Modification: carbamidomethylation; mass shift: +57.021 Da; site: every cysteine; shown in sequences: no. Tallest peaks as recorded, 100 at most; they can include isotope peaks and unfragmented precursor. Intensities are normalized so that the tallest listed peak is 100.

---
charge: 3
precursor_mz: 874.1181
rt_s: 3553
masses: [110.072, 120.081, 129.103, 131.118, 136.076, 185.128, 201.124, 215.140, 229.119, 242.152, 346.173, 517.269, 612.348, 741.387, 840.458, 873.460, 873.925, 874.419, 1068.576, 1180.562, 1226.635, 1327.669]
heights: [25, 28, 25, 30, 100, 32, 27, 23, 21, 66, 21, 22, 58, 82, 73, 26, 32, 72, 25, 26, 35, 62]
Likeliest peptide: LQVEHPVTEM[+15.9949]ITGTDLVEWQLR[+10.0083]
ID confidence: 90%
Mods: oxidation on M10 and a heavy SILAC label on R22 | Calculated monoisotopic mass: 2619.3242 Da | Matched intensity: 63% | Bond coverage: 10 of 21 | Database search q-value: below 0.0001 | Protein match: Methylcrotonoyl-CoA carboxylase subunit alpha, mitochondrial (MCCC1, Q96RQ3) | Precursor neutral mass: 2619.332 Da
Annotation: y1 +R[+10.0083] = 185.128; y4 +WQL = 612.348; y5 +E = 741.387; y6 +V = 840.458; y8 +DL = 1068.576; y10 +GT = 1226.635; y11 +T = 1327.669; b2 +LQ = 242.152; b9++ = 517.269; b10 +M[+15.9949] = 1180.562; VT internal = 201.124; IT internal = 215.140; VE internal = 229.119; imm. H = 110.072

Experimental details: SILAC-labeled Huh7.5 cells, biotin labeling, streptavidin pull-down of mixed light/heavy lysates, SDS-PAGE and in-gel trypsin digestion; nanoAcquity C18 60 min gradient, Q Exactive DDA top15 HCD. The sample: organism: Homo sapiens; hepatitis C virus; strain: Huh7.5; material: cell lysate streptavidin pull-down; extract: biotinylated proteins, streptavidin enrichment, in-gel trypsin digest. Enzymatic digestion was performed using trypsin. Instrument: Q Exactive (fragmentation by HCD).